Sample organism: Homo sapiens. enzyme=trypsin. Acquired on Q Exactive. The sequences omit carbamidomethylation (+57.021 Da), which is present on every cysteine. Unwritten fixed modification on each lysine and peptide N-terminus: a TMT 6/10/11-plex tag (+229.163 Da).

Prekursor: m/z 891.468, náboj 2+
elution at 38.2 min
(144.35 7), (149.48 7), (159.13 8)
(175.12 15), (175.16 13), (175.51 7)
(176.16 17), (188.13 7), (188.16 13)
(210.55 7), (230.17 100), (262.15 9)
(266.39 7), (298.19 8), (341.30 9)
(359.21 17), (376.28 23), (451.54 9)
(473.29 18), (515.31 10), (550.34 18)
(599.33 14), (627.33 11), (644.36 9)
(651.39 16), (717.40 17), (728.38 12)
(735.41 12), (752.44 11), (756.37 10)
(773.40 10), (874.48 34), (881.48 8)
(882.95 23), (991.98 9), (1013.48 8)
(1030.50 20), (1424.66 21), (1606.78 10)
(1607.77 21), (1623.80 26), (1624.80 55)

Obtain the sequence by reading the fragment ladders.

The neutral mass of the precursor (m/z 891.468, 2+) is 1780.921 Da.

y series, reading in from the C-terminus, initial value water plus a proton (19.018):
y1 376.28: +357.26 = K(+229.16)
y3 550.34: +174.06 = tentatively S + S
y4 651.39: +101.05 = T
y5 752.44: +101.05 = T
y6 881.48: +129.04 = E
MH+ exceeds the last y ion by 900.45, corresponding to a gap, left open

From a start of one proton (1.007), the b ions read from the N-terminal end:
b1 359.21: +358.20 = E with the terminal +229.16
b2 515.31: +156.10 = R
b3 644.36: +129.05 = E
b4 773.40: +129.04 = E
b6 1030.50: +257.10 = possibly A + W, or C(+57.02) + P, or E + Q (order not shown)

From b 773.40, y 881.48 and the neutral mass: 128.06 = Q

Reading, N- to C-terminus: EREEQETT<gap 174.06>K (unresolved stretches are given as masses).

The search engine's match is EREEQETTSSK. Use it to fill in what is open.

Gap 174.06 -> SS (174.064)
The peptide's calculated mass is 1780.921 Da.

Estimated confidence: 99%
Ions assigned: 376.28 y1, 550.34 y3, 651.39 y4, 752.44 y5, 881.48 y6, 359.21 b1, 515.31 b2, 644.36 b3, 773.40 b4, 1030.50 b6, 735.41 y5-NH3, 627.33 b3-NH3, 756.37 b4-NH3, 1013.48 b6-NH3, 882.95 prec-NH3++, 230.17 cleaved tag